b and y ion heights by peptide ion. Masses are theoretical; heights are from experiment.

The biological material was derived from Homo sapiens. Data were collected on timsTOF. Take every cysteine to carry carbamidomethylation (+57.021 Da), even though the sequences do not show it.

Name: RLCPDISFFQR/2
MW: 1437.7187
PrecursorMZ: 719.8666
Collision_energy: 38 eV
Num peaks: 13
430.2231 30 b3
450.2459 80 y3
642.3028 33 b5
684.3464 29 y5
755.3869 30 b6
797.4304 81 y6
842.4189 100 b7
912.4574 66 y7
989.4873 39 b8
1009.5101 35 y8
1136.5558 37 b9
1264.6143 30 b10
1282.6249 15 y10

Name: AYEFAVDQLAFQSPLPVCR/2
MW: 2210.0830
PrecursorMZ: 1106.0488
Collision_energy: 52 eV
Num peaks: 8
531.2708 49 y4
681.3243 56 b6
741.4076 18 y6
796.3512 48 b7
828.4396 55 y7
956.4982 55 y8
1037.4939 19 b9
1103.5667 100 y9

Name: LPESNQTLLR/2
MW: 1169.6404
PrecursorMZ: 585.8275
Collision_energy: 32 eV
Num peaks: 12
288.2030 26 y2
401.2871 28 y3
427.2187 54 b4
502.3347 12 y4
541.2617 6 b5
630.3933 44 y5
744.4363 27 y6
770.3679 34 b7
831.4683 100 y7
883.4520 24 b8
960.5109 88 y8
1057.5636 10 y9

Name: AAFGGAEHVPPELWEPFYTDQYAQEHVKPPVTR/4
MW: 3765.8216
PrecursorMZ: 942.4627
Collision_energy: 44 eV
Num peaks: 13
347.1714 19 b4
569.3406 20 y5
582.2776 54 b12 2+
631.3542 68 y11 2+
731.8593 82 b14 2+
741.3315 50 b8
776.9152 56 y13 2+
834.4286 26 y14 2+
840.3999 64 b9
1088.5447 100 y18 2+
1276.6321 23 b13
1302.6477 19 y21 2+
1591.7540 27 b15

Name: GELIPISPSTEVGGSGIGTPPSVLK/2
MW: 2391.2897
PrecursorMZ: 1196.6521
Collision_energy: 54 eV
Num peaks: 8
300.1554 94 b3
413.2395 29 b4
640.4028 65 y6
710.4083 76 b7
798.4720 100 y8
968.5775 56 y10
1169.6525 28 y13
1337.6947 28 b14